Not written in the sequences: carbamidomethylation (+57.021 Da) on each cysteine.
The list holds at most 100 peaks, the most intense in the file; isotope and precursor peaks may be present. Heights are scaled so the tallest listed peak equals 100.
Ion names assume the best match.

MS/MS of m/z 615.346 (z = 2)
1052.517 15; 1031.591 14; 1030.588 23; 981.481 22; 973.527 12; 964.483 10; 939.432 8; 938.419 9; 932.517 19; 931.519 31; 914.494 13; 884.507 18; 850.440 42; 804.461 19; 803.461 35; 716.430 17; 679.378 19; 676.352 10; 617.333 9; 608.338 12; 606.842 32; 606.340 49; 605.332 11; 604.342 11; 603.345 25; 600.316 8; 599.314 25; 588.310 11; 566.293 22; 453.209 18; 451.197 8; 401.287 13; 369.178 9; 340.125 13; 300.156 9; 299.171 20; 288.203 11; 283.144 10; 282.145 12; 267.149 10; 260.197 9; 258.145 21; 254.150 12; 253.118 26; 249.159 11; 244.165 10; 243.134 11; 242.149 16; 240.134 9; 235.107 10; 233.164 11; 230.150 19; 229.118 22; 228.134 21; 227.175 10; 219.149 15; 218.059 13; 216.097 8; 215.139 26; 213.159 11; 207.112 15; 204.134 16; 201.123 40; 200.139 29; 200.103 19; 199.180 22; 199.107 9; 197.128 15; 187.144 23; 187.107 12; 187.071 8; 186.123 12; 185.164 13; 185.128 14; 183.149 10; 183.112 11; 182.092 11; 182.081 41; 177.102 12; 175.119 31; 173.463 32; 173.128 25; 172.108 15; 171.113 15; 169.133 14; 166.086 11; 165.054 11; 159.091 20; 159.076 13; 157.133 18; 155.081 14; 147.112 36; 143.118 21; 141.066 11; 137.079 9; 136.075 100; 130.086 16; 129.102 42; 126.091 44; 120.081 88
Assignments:
175.119	y1 +R
288.203	y2 +I
401.287	y3 +L
603.345	y5 +SD
716.430	y6 +I
803.461	y7 +S
931.519	y8 +Q
1030.588	y9 +V
200.103	b2 +QA
299.171	b3 +V
914.494	y8-NH3
182.092	b2-H2O
282.145	b3-NH3
172.108	a2
606.340	p-H2O^2+
606.842	p-H2O^2+ 13C
804.461	y7 13C
932.517	y8 13C
1031.591	y9 13C
Peptide candidates: {"QAVQSISDLIR": "99%"}
Modified residues: none
Share of listed intensity explained: 22%
Residues whose order the peaks leave open: Q1-A2, S7-D8

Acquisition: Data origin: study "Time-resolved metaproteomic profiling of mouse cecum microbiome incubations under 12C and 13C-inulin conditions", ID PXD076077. The digestion used trypsin. Fragmentation: HCD; instrument: Orbitrap Fusion.